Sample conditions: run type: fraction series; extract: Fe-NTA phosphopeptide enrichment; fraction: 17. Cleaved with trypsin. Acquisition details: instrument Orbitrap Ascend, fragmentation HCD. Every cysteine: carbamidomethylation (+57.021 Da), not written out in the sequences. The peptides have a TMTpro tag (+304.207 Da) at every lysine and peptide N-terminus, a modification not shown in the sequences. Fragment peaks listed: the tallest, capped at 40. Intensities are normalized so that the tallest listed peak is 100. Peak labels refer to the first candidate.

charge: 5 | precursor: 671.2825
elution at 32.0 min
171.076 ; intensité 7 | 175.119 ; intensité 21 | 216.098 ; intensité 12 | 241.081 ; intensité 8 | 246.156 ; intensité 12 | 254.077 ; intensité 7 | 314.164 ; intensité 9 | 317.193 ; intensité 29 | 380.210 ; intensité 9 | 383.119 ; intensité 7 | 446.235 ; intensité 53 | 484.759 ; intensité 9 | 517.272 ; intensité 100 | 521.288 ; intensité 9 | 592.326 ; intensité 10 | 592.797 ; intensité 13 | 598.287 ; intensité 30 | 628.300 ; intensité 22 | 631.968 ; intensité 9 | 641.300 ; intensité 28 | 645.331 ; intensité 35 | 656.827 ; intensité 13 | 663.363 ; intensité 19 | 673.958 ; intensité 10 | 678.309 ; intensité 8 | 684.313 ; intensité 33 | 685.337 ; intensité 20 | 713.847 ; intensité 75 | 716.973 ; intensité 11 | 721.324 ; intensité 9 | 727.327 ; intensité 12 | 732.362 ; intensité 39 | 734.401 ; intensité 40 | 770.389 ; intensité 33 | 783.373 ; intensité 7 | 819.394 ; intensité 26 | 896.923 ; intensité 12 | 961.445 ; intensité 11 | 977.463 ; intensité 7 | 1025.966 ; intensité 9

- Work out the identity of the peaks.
  - y1, 175.119
- internal SQ, 216.098
- y2, 246.156
- y6-H2O 2+, 314.164
- y3, 317.193
- y4, 446.235
- b7 2+, 484.759
- y5, 517.272
- b2, 521.288
- b3, 592.326
- b9 2+, 592.797
- y6-NH3, 628.300
- y6, 645.331
- b11 2+, 656.827
- b4, 663.363
- b12 2+, 685.337
- b13 2+, 713.847
- y7, 732.362
- b5, 734.401
- b14 2+, 770.389
- y8, 819.394
- y10, 977.463

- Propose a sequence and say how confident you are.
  {"SEAAAPHTDAGGGLS(+79.97)S(+79.97)DEEEGTSSQAEAAR": "85%", "SEAAAPHTDAGGGLSS(+79.97)DEEEGT(+79.97)SSQAEAAR": "5%"}
Positional isomers that this scan does not fully resolve.

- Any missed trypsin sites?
  There are none.